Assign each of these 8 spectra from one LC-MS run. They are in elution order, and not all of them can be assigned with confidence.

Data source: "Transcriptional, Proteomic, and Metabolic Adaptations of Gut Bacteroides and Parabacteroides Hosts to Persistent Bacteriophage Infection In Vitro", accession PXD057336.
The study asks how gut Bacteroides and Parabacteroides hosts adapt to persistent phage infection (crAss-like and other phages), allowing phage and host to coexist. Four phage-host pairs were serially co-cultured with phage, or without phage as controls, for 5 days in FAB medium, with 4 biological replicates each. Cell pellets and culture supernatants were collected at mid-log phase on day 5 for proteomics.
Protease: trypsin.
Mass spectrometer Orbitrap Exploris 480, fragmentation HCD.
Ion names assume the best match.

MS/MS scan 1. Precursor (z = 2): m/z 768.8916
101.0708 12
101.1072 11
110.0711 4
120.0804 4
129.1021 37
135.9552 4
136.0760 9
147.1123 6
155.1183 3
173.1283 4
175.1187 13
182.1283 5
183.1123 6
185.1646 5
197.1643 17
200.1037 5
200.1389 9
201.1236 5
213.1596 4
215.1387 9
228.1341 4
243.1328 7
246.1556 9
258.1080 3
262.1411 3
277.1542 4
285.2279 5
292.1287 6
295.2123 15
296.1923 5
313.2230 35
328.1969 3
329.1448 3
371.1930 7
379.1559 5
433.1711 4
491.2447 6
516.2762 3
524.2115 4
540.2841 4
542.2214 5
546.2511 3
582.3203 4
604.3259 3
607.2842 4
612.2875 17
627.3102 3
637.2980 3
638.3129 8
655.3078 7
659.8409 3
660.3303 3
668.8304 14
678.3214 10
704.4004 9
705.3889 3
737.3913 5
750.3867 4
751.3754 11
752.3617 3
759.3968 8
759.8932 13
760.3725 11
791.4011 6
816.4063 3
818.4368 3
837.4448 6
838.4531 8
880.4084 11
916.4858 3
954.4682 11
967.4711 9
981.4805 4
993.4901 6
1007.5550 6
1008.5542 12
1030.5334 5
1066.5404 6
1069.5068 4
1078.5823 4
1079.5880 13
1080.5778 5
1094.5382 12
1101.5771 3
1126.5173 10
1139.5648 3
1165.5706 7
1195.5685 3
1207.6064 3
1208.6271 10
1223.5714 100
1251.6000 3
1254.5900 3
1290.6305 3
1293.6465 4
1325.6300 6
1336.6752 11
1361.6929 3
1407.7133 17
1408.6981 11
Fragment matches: 1223.5714 [y11]; 313.2230 [b3]; 612.2875 [y11++]; 295.2123 [b3-H2O]; 668.8304 [y12++]; 759.8932 [precursor-H2O++ isotope]; 175.1187 [y1]; 954.4682 [y8]; 101.1072 [a1]; 678.3214 [y6]; 1126.5173 [y10]; 246.1556 [y2]; 200.1389 [b2]; 136.0760 [imm Y]; 759.3968 [precursor-H2O++]; 791.4011 [y7]; 183.1123 [b2-NH3]; 182.1283 [b2-H2O]; 296.1923 [b3-NH3]; 285.2279 [a3]; 277.1542 [int. YI]; 607.2842 [y5]; 582.3203 [b6]; 1069.5068 [y9]; 433.1711 [int. PGDY]; 1290.6305 [b12]; 546.2511 [int. PGDYI]
Proposed sequence: KALPGDYIATMEAR via the M+1 peak, probable, 90%

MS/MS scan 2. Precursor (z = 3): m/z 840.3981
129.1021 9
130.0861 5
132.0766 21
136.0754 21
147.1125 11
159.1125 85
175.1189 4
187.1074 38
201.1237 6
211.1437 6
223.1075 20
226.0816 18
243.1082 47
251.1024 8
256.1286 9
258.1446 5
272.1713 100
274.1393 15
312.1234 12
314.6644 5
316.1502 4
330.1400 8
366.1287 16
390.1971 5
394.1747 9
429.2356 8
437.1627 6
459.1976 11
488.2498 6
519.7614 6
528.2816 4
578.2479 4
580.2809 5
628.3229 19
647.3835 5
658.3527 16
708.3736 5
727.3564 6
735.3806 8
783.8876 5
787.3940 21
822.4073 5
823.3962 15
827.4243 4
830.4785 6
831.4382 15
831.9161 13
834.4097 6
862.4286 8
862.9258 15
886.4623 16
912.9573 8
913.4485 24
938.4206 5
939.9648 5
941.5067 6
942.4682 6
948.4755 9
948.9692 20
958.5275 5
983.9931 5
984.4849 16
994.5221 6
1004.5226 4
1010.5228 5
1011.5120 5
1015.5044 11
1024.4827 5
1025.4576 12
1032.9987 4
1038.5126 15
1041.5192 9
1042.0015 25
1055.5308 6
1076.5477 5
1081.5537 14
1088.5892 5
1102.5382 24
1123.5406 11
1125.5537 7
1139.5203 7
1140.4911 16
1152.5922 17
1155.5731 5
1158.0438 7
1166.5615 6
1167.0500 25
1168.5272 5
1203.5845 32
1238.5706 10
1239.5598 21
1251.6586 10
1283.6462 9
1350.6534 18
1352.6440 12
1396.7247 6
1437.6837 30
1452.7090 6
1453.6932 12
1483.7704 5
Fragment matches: 159.1125 [a2]; 187.1074 [b2]; 1042.0015 [y20++]; 1167.0500 [y22++]; 913.4485 [y17++]; 1239.5598 [y11]; 136.0754 [imm Y]; 948.9692 [y18++]; 1140.4911 [y10]; 984.4849 [y19++]; 366.1287 [int. SYD]; 823.3962 [y7]; 274.1393 [b3]; 862.9258 [y16++]; 1352.6440 [y12]; 1453.6932 [y13]; 1025.4576 [y9]; 147.1125 [y1]; 1123.5406 [y21++]; 394.1747 [y3]; 129.1021 [y1-H2O]; 256.1286 [b3-H2O]; 429.2356 [int. TIVD]; 1158.0438 [y22-H2O++]; 834.4097 [y15++]; 727.3564 [y13++]; 708.3736 [y6]; 783.8876 [y14++]; 580.2809 [y5]; 939.9648 [y18-H2O++]; 130.0861 [y1-NH3]; 938.4206 [y8]; 1032.9987 [y20-H2O++]
Proposed sequence: SVSYDAATGTLTIVDSN[+0.9840]DKSVSC[+57.0215]K, confident, 98%

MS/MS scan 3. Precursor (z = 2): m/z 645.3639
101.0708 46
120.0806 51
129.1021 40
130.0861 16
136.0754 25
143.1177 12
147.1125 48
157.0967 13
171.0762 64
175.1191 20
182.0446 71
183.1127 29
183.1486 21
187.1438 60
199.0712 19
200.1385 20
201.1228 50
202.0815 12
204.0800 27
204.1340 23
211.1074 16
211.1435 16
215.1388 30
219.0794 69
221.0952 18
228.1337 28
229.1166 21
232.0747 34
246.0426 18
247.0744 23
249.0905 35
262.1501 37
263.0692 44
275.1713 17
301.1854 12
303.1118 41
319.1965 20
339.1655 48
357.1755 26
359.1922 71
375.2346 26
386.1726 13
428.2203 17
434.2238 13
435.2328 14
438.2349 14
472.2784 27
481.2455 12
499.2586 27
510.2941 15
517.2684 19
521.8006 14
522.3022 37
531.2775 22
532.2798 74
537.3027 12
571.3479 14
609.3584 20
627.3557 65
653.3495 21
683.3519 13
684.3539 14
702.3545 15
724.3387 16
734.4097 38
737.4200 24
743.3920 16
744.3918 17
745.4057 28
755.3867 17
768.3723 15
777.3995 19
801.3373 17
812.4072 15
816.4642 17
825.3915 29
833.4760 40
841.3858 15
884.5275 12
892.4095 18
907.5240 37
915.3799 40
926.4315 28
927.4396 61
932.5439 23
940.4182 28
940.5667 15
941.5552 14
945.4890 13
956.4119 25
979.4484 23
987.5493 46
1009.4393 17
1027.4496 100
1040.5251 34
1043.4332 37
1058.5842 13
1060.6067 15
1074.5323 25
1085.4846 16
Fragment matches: 359.1922 [y3]; 201.1228 [a2]; 339.1655 [b3-H2O]; 147.1125 [y1]; 101.0708 [imm Q]; 129.1021 [y1-H2O]; 833.4760 [y7]; 734.4097 [y6]; 522.3022 [y9-H2O++ isotope]; 472.2784 [y4]; 357.1755 [b3]; 136.0754 [imm Y]; 932.5439 [y8]; 229.1166 [b2]; 816.4642 [y7-NH3]; 211.1074 [b2-H2O]; 130.0861 [y1-NH3]; 1060.6067 [y9]; 521.8006 [y9-H2O++]; 571.3479 [y5]; 438.2349 [b4-H2O]; 537.3027 [b5-H2O]
Proposed sequence: EVQVVYVLPDK via the M+1 peak, confident, 99%

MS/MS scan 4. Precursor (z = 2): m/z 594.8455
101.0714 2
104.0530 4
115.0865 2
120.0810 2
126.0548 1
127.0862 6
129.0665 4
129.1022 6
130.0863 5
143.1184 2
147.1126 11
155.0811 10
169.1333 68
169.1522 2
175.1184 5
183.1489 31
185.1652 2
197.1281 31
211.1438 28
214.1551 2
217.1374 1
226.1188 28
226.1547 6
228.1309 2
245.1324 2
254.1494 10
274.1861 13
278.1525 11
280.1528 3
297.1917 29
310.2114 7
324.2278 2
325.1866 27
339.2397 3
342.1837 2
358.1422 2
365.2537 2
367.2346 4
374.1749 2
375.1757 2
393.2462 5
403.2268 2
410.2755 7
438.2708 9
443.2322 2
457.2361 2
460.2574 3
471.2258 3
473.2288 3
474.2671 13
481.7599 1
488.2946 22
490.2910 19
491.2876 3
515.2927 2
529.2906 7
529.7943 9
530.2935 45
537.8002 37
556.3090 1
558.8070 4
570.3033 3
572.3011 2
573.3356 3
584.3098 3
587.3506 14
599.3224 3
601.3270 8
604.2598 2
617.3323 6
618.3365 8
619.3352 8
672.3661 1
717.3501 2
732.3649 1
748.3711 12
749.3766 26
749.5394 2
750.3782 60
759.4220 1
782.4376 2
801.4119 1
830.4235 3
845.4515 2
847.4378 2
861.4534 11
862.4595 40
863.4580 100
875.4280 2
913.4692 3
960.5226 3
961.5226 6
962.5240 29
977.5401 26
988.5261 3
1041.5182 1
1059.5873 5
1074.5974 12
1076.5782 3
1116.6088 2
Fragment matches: 537.8002 [y9++]; 183.1489 [a2]; 211.1438 [b2]; 325.1866 [int. PLN]; 977.5401 [y8]; 587.3506 [y5]; 274.1861 [y2]; 474.2671 [y4]; 1074.5974 [y9]; 438.2708 [b4]; 529.7943 [y9-NH3++ isotope]; 529.2906 [y9-NH3++]; 410.2755 [a4]; 961.5226 [y8-NH3 isotope]; 175.1184 [y1]; 584.3098 [b5-NH3]; 960.5226 [y8-NH3]; 324.2278 [b3]; 403.2268 [y3]; 847.4378 [y7-NH3]; 457.2361 [y4-NH3]; 672.3661 [int. PLNYIA]
Proposed sequence: IPLNYIAEVR via the M+1 peak, confident, 99%

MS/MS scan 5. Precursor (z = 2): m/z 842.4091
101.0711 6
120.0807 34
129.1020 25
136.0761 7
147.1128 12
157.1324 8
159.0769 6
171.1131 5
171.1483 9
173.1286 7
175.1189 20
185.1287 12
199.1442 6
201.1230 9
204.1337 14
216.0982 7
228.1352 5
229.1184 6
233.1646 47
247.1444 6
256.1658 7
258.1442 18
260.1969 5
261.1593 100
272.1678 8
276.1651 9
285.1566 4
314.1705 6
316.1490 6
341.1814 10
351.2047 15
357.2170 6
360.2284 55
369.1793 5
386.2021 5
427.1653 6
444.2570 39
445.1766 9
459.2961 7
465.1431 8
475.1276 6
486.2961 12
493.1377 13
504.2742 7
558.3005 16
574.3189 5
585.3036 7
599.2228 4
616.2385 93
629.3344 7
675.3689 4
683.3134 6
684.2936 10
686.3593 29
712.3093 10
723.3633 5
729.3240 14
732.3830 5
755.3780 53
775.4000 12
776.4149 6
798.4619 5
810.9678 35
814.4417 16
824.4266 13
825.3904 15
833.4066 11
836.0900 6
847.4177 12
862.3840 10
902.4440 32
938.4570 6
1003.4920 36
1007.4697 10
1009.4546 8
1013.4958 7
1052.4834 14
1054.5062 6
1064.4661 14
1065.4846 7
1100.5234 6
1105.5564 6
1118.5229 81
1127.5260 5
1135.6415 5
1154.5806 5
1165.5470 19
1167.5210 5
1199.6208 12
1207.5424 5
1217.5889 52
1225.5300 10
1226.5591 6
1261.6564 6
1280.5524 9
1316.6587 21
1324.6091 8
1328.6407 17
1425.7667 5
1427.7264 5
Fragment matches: -
Proposed sequence: not identified

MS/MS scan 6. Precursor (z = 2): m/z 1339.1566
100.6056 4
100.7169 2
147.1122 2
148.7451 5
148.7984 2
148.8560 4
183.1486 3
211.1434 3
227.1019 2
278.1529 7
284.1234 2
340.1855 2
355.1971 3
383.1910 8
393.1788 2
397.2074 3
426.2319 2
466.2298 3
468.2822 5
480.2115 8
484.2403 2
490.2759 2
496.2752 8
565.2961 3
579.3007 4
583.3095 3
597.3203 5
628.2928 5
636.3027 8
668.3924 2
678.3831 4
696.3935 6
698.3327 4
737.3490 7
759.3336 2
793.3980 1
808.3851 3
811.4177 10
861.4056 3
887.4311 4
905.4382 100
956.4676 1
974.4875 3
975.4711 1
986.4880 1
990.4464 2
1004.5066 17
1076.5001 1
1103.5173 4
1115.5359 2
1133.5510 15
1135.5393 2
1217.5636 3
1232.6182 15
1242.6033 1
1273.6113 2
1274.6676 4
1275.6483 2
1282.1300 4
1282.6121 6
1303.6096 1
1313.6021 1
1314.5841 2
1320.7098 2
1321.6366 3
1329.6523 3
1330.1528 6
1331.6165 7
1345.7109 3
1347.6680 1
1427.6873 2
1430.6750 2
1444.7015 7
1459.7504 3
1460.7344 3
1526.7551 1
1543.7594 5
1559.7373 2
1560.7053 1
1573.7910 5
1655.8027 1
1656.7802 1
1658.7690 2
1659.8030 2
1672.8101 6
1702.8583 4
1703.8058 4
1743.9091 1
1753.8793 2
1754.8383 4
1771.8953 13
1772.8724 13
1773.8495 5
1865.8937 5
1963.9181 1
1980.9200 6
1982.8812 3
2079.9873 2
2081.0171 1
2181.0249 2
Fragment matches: 905.4382 [y9]; 1004.5066 [y10]; 1232.6182 [y12]; 1133.5510 [y11]; 1771.8953 [b16]; 811.4177 [b8]; 496.2752 [b5]; 383.1910 [int. PEGV]; 636.3027 [y6]; 480.2115 [y4]; 278.1529 [y2]; 737.3490 [y7]; 1444.7015 [b13]; 1331.6165 [b12]; 1330.1528 [precursor-NH3++]; 1672.8101 [b15]; 696.3935 [b7]; 1980.9200 [y18]; 468.2822 [a5]; 1543.7594 [b14]; 1573.7910 [y15]; 597.3203 [b6]; 1865.8937 [y17]; 1282.1300 [y24++]; 1103.5173 [b10]; 678.3831 [b7-H2O]; 887.4311 [y9-H2O]; 1754.8383 [b16-NH3]; 1345.7109 [y13]; 211.1434 [b2]; 1217.5636 [b11]; 1329.6523 [precursor-H2O++]; 583.3095 [int. PEGVTV]; 808.3851 [y8]; 974.4875 [b9]; 397.2074 [b4]; 1459.7504 [y14]; 183.1486 [a2]; 284.1234 [int. PEG]; 2181.0249 [y20]; 340.1855 [b3]; 393.1788 [y3]; 668.3924 [a7]; 1314.5841 [b12-NH3]; 484.2403 [int. PEGVT]; 227.1019 [int. PE]; 1115.5359 [y11-H2O]; 426.2319 [int. PATGV]; 1753.8793 [b16-H2O]; 1273.6113 [y24-NH3++]; 147.1122 [y1]; 2079.9873 [y19]; 956.4676 [b9-H2O]; 2081.0171 [b20-NH3]; 793.3980 [b8-H2O]; 1303.6096 [a12]; 1526.7551 [b14-NH3]; 1313.6021 [b12-H2O]; 1963.9181 [y18-NH3]; 986.4880 [y10-H2O]
Proposed sequence: IPEGVTVDYENNIVEVPATGVSDMK via the M+1 peak, confident, 99%

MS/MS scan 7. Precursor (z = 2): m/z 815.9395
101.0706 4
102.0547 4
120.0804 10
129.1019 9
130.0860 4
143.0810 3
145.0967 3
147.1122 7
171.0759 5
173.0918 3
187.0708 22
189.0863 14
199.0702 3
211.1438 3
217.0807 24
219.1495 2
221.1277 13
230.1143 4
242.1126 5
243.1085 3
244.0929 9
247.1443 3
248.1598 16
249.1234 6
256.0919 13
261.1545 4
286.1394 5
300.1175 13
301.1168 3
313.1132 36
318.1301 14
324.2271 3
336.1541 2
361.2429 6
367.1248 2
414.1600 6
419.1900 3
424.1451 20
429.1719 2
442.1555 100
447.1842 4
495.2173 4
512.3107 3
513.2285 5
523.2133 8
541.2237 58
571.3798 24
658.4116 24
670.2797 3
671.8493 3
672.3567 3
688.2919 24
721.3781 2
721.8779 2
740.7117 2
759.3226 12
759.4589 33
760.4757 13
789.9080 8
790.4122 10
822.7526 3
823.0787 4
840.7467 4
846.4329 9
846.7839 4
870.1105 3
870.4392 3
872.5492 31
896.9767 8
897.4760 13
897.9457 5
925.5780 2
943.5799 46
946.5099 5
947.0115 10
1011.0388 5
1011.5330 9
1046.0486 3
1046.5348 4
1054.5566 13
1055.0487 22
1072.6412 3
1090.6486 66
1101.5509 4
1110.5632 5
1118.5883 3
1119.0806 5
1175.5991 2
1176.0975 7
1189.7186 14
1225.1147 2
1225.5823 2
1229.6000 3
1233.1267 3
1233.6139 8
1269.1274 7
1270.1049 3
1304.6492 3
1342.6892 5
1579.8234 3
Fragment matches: 442.1555 [b5]; 1090.6486 [y10]; 541.2237 [b6]; 943.5799 [y9]; 313.1132 [b4]; 759.4589 [y7]; 872.5492 [y8]; 658.4116 [y6]; 688.2919 [b7]; 571.3798 [y5]; 187.0708 [int. GE]; 424.1451 [b5-H2O]; 248.1598 [y2]; 189.0863 [int. TS]; 1189.7186 [y11]; 256.0919 [b3]; 759.3226 [b8]; 120.0804 [imm F]; 244.0929 [int. GGE]; 129.1019 [y1-H2O]; 523.2133 [b6-H2O]; 147.1122 [y1]; 414.1600 [a5]; 361.2429 [y3]; 171.0759 [a2]; 513.2285 [a6]; 286.1394 [int. GEV]; 130.0860 [y1-NH3]; 102.0547 [imm E]; 211.1438 [int. PL]; 324.2271 [int. PLI]; 199.0702 [b2]; 670.2797 [b7-H2O]; 247.1443 [int. VF]; 1072.6412 [y10-H2O]; 219.1495 [int. VF-CO]
Proposed sequence: TN[-17.0265]GGEVFALTSPLITK, likely, 75%; else other, unlikely, 25%

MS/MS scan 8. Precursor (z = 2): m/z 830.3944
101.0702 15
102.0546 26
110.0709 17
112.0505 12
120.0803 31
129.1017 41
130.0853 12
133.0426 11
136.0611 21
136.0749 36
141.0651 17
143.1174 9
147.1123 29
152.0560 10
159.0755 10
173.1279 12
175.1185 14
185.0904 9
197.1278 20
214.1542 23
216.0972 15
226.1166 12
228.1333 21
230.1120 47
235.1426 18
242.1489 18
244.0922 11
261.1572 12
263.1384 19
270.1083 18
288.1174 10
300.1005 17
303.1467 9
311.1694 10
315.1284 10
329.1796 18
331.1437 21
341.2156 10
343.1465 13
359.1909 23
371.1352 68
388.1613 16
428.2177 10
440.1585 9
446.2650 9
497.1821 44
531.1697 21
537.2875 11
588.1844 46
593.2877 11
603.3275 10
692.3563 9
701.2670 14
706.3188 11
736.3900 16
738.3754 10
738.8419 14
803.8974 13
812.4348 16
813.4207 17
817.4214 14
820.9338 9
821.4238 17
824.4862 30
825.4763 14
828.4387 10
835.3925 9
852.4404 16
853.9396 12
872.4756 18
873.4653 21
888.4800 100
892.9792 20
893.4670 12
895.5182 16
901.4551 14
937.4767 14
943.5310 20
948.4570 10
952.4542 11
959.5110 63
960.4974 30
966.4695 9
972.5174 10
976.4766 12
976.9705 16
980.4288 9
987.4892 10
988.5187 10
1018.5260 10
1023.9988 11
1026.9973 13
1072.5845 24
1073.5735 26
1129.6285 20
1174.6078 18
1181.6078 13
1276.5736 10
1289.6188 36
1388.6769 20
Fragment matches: 888.4800 [y8]; 371.1352 [b4]; 959.5110 [y9]; 588.1844 [b6]; 129.1017 [y1-H2O]; 824.4862 [y8-CH4SO]; 147.1123 [y1]; 102.0546 [imm E]; 1072.5845 [y10]; 228.1333 [int. VGA]; 531.1697 [b5]; 331.1437 [int. C[+57.0215]GL]; 1129.6285 [y11]; 242.1489 [int. GLA]; 300.1005 [b3]; 388.1613 [int. VGAC[+57.0215]]; 895.5182 [y9-CH4SO]; 701.2670 [b7]; 130.0853 [y1-NH3]; 593.2877 [y5]; 133.0426 [imm C(cam)]; 692.3563 [y6]; 446.2650 [y4]
Proposed sequence: C[+39.9949]VGAC[+57.0215]GLAPVVM[+15.9949]IGEK, likely, 70%; else other, unlikely, 30%